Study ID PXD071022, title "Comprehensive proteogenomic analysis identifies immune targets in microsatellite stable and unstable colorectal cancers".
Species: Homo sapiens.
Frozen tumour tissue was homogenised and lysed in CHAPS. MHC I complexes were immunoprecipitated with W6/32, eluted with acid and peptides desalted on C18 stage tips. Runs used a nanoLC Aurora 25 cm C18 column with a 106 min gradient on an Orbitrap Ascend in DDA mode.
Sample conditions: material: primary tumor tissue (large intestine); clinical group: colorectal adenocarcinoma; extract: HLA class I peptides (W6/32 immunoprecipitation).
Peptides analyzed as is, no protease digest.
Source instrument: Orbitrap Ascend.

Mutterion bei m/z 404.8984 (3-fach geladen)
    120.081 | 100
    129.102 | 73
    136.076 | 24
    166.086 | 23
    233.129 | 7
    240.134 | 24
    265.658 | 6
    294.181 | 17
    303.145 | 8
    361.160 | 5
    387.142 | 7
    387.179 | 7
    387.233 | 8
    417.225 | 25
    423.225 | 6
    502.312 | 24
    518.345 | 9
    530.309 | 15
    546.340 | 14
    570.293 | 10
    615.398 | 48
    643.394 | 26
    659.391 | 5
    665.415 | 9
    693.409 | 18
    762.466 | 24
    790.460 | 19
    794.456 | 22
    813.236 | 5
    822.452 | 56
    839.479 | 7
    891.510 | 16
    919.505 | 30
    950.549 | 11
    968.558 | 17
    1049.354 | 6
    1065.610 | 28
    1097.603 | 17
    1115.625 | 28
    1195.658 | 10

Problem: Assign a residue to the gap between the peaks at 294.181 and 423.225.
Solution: The residue mass of glutamate (E) is 129.043, which matches the gap of 129.044.

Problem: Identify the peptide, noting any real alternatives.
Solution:
1. PYRLIFEKF (prob. 0.99)

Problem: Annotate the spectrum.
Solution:
  120.081 imm. F
  136.076 imm. Y
  166.086 y1
  233.129 a2
  265.658 b4 2+
  294.181 y2
  417.225 b3
  423.225 y3
  502.312 a4
  530.309 b4
  546.340 YRLI internal
  570.293 y4
  615.398 a5
  643.394 b5
  762.466 a6
  790.460 b6
  891.510 a7
  919.505 b7
  1115.625 y8

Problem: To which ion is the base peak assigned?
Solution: m/z: 120.081 | Ion: imm. F | Description: the immonium ion of phenylalanine

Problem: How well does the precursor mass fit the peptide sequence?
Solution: Theoretical m/z = 404.8974, thus error = +2.5 ppm.

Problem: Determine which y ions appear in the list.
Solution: y1, y2, y3, y4 and y8.